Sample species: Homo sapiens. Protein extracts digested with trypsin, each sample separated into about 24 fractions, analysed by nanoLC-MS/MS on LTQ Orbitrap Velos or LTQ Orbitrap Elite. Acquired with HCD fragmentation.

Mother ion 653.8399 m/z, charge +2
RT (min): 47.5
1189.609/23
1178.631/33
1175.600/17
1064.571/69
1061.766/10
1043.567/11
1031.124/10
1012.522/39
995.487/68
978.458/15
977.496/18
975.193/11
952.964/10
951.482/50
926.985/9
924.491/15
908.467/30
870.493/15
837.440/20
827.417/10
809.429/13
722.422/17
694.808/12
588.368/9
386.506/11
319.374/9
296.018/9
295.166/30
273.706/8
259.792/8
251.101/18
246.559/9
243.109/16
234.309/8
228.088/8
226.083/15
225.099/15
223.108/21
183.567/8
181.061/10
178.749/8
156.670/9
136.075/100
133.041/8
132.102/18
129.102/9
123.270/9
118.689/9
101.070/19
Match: QNLNDRLASYL
Estimated probability: 0.99
Explained intensity: 64% | Order not shown by the fragments: R6-S9
Fragment assignments: 101.070 a1 | 132.102 y1 | 136.075 imm Y | 223.108 SY-CO internal | 225.099 b2-H2O | 226.083 b2-NH3 | 243.109 b2 | 251.101 SY internal | 295.166 y2 | 722.422 y6 | 837.440 y7 | 908.467 b8-NH3 | 951.482 y8 | 995.487 b9-NH3 | 1012.522 b9 | 1064.571 y9 | 1175.600 b10 | 1178.631 y10